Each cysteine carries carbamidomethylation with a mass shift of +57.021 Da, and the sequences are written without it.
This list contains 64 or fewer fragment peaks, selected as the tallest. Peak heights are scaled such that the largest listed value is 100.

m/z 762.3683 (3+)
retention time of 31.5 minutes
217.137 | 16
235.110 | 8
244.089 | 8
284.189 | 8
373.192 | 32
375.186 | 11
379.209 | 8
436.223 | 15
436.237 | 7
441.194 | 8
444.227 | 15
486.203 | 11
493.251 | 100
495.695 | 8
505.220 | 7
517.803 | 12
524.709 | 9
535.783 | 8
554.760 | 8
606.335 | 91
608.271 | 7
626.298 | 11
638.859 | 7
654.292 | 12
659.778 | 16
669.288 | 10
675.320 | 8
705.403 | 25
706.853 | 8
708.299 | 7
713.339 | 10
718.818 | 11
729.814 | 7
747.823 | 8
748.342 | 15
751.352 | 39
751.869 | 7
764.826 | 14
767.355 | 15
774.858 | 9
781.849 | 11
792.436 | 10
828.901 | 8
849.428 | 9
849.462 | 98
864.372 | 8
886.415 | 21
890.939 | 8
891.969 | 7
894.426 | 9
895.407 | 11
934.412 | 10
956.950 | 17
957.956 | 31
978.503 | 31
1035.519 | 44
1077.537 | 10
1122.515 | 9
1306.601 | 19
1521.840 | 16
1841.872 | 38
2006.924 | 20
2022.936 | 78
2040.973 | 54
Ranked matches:
1. MLQAANHQGGNQGEGSVLGGFGR (prob. 0.99)
Mods: none
Calculated mass: 2284.0767 Da
Mass error: +2.8 ppm
Bonds covered: 16 of 22
Interpreted peaks:
217.137: a2
373.192: b3
379.209: y3
436.237: y4
444.227: b4
493.251: y5
606.335: y6
654.292: b13(2+)
705.403: y7
718.818: b14(2+)
748.342: b7-H2O
751.352: y16-H2O(2+)
781.849: b16-H2O(2+)
792.436: y8
828.901: y17(2+)
849.462: y9
894.426: b8
934.412: b9-NH3
956.950: y20(2+)
978.503: y10
1035.519: y11
1077.537: y22(2+)
1122.515: b11
1841.872: y19
2022.936: y21-H2O
2040.973: y21

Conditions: The sample analysed here came from Caulobacter vibrioides NA1000. Experimental condition: strain: NA1000; material: whole cells. The digest was prepared with trypsin. The spectra were recorded on timsTOF Pro.